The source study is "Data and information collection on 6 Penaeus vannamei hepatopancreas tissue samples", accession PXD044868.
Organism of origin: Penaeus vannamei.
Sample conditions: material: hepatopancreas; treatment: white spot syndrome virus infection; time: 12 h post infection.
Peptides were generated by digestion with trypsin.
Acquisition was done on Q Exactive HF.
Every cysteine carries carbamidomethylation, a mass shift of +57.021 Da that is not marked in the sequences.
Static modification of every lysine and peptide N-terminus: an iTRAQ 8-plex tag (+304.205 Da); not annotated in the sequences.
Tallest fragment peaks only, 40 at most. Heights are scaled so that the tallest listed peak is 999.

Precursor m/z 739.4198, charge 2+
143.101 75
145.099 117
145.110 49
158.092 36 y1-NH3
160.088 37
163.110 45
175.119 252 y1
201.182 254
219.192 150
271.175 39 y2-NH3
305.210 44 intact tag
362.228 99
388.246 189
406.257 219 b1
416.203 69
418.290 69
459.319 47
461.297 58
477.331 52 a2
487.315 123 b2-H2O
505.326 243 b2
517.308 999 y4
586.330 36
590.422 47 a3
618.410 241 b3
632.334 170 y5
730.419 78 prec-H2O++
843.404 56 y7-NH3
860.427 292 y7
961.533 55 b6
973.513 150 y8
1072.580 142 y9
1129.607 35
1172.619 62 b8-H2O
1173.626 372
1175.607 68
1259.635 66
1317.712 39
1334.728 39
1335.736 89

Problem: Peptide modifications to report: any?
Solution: Yes, the peptide has deamidation on N6.

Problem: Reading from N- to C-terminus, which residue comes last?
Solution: Arginine (R).

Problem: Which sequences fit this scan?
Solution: TVLPMN[+0.9840]TQIR
Chance of being right: 0.99

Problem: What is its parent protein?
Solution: Cytochrome c oxidase subunit 2 (COX2, A6YIJ5), residues 142 to 151.

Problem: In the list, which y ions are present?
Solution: y1, y4, y5, y7, y8 and y9.

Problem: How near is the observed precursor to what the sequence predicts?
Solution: The error is -1.8 ppm, given a calculated m/z of 739.4211.